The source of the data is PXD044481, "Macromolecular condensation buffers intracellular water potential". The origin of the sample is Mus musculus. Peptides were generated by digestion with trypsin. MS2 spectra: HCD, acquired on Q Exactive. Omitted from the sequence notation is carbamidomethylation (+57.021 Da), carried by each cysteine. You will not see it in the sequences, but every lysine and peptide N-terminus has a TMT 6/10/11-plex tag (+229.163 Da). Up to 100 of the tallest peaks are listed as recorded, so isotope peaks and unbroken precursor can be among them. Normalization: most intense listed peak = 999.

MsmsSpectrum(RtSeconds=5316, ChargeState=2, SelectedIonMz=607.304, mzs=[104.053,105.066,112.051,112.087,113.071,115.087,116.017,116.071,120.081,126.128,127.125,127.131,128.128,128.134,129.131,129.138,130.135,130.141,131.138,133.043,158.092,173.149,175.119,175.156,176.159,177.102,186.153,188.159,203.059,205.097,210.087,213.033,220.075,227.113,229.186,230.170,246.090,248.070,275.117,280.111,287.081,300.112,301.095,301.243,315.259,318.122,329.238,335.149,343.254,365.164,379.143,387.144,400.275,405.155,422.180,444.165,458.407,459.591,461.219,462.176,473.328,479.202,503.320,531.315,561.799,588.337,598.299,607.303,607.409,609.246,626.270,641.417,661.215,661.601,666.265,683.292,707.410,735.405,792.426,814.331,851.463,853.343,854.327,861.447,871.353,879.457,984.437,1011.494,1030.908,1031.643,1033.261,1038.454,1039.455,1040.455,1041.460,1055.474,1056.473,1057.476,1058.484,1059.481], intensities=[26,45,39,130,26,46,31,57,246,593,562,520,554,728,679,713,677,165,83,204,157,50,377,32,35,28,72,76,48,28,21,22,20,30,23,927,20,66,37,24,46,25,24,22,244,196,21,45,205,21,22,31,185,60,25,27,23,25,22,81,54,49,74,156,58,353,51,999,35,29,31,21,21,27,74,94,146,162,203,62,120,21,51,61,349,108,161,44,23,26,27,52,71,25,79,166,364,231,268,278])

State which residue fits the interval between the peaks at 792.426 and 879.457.
Delta = 87.031; match: serine (S) (residue mass 87.032).

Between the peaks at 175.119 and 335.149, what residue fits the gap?
The distance between the peaks is 160.030, which fits the residue mass of cysteine (C) with carbamidomethylation, 160.031.

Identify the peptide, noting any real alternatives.
  LGMGFGSCR [99%]

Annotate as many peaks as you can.
175.119: y1
335.149: y2
422.180: y3
479.202: y4
626.270: y5
683.292: y6
814.331: y7
871.353: y8
343.254: b1
400.275: b2
531.315: b3
588.337: b4
735.405: b5
792.426: b6
879.457: b7
158.092: y1-NH3
318.122: y2-NH3
405.155: y3-NH3
462.176: y4-NH3
609.246: y5-NH3
666.265: y6-NH3
853.343: y8-H2O
854.327: y8-NH3
861.447: b7-H2O
315.259: a1
503.320: a3
707.410: a5
851.463: a7
598.299: precursor-H2O++
607.303: precursor++
177.102: internal GF-CO
205.097: internal GF
220.075: internal SC-CO
246.090: internal GMG
248.070: internal SC
104.053: imm(M)
112.087: imm(R-NH3)
120.081: imm(F)
133.043: imm(C(cam))
230.170: tag ion
126.128: reporter
127.125: reporter
127.131: reporter
128.128: reporter
128.134: reporter
129.131: reporter
129.138: reporter
130.135: reporter
130.141: reporter
131.138: reporter

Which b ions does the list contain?
b1, b2, b3, b4, b5, b6 and b7.

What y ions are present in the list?
y1, y2, y3, y4, y5, y6, y7 and y8.